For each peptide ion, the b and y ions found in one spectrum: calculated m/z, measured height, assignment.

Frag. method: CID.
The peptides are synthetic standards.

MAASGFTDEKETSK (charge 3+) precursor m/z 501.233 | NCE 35
147.113 1 y1
203.085 83 b2
234.145 3 y2
274.122 36 b3
296.669 3 y5 2+
335.193 8 y3
361.154 31 b4
361.190 31 y6 2+
418.175 6 b5
418.703 6 y7 2+
464.235 7 y4
469.227 13 y8 2+
542.761 12 y9 2+
565.244 2 b6
571.272 78 y10 2+
584.253 3 b11 2+
592.330 5 y5
614.788 176 y11 2+
634.777 2 b12 2+
650.307 999 y12 2+
666.292 4 b7
678.293 12 b13 2+
685.825 727 y13 2+
721.373 4 y6
781.319 5 b8
836.400 3 y7
910.361 1 b9
937.447 2 y8
1038.456 1 b10
1084.516 1 y9
1141.537 1 y10

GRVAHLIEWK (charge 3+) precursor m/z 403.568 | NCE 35
147.113 149 y1
157.103 29 b3 2+
167.100 10 y2 2+
214.130 64 b2
261.151 768 b5 2+
288.163 187 y4 2+
313.198 53 b3
317.693 812 b6 2+
333.192 744 y2
344.705 228 y5 2+
374.235 447 b7 2+
384.235 409 b4
413.235 64 y6 2+
438.756 929 b8 2+
448.753 60 y7 2+
462.235 360 y3
498.287 189 y8 2+
521.294 999 b5
531.796 288 b9 2+
575.319 816 y4
576.338 401 y9 2+
634.378 172 b6
688.403 364 y5
747.462 64 b7
825.462 5 y6
876.505 86 b8
896.499 1 y7
995.567 1 y8

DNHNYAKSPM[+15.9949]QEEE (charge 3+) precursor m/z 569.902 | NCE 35
230.077 1 b2
241.093 21 b4 2+
277.103 29 y2
322.625 2 b5 2+
358.143 29 b6 2+
367.136 2 b3
406.146 11 y3
422.191 140 b7 2+
465.707 54 b8 2+
481.179 4 b4
497.213 8 y8 2+
532.732 4 y9 2+
534.204 33 y4
587.751 115 b10 2+
614.264 1 y10 2+
644.242 16 b5
651.780 128 b11 2+
671.285 2 y11 2+
681.240 4 y5
715.279 128 b6
716.302 410 b12 2+
739.814 7 y12 2+
778.292 16 y6
780.823 999 b13 2+
843.374 4 b7
865.324 106 y7
930.406 1 b8
993.419 15 y8
1064.456 1 y9